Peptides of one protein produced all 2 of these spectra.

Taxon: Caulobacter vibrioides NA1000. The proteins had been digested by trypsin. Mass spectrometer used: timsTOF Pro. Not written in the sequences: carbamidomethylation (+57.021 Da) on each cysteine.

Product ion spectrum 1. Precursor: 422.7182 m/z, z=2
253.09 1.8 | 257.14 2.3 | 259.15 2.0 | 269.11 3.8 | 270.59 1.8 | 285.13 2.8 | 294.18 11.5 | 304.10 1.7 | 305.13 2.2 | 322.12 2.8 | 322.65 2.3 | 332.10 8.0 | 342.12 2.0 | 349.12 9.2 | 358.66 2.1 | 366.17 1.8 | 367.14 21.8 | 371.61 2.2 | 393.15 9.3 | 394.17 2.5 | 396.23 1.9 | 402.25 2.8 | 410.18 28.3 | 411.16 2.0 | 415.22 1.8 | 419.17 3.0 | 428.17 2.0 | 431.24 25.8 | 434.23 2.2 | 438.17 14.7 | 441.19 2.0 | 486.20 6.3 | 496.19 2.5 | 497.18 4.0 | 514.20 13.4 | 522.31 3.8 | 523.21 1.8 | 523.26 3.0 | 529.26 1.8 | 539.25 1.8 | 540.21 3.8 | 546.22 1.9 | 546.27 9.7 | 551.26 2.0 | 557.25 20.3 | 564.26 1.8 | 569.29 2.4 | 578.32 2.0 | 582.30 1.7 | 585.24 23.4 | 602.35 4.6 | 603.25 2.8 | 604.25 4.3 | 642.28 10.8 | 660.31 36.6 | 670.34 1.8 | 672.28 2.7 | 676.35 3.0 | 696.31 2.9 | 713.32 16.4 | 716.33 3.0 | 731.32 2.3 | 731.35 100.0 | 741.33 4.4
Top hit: IANDHFK (confidence 0.98)
Labelled peaks: y6 at 731.35, y5 at 660.31, y3 at 431.24, internal NDH at 367.14, internal ANDH at 438.17, internal NDHF at 514.20, y2 at 294.18, y4 at 546.27, a5 at 523.26, b5 at 551.26, y6^2+ at 366.17

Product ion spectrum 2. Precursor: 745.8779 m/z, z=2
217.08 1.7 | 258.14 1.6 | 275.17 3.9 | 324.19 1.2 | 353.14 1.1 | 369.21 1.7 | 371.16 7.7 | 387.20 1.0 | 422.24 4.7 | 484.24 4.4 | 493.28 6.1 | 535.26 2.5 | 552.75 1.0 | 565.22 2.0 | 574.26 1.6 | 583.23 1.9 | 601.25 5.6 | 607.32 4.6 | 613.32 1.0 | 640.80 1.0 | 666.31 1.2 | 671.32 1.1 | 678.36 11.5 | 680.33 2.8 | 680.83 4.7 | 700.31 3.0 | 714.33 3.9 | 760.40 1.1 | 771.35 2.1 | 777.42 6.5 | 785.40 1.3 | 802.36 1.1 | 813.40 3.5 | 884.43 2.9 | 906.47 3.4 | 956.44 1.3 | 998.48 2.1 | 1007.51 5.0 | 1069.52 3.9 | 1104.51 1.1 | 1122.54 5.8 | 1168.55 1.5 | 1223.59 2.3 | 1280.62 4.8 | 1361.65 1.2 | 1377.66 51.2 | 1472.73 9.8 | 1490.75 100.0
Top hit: LPGTDTEVANAFQK (confidence 0.99)
Labelled peaks: p at 1490.75, y13 at 1377.66, y6 at 678.36, internal PGTD at 371.16, y7 at 777.42, y4 at 493.28, y10 at 1122.54, internal PGTDTE at 601.25, y9 at 1007.51, y12 at 1280.62, y3 at 422.24, y13-17^2+ at 680.83, y5 at 607.32, b5 at 484.24, b11 at 1069.52, b7 at 714.33, y2 at 275.17, b8 at 813.40, y8 at 906.47, b9 at 884.43, y13-18^2+ at 680.33, y11 at 1223.59, b10 at 998.48, b4 at 369.21, internal TD at 217.08, a8 at 785.40, y7-17 at 760.40, y12^2+ at 640.80

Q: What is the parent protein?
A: Dihydrolipoyl dehydrogenase (CCNA_00346, A0A0H3C3C8).

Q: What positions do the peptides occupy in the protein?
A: LPGTDTEVANAFQK (210-223), IANDHFK (296-302).

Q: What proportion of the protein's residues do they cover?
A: Coverage by residue: 21 of 466 (5%).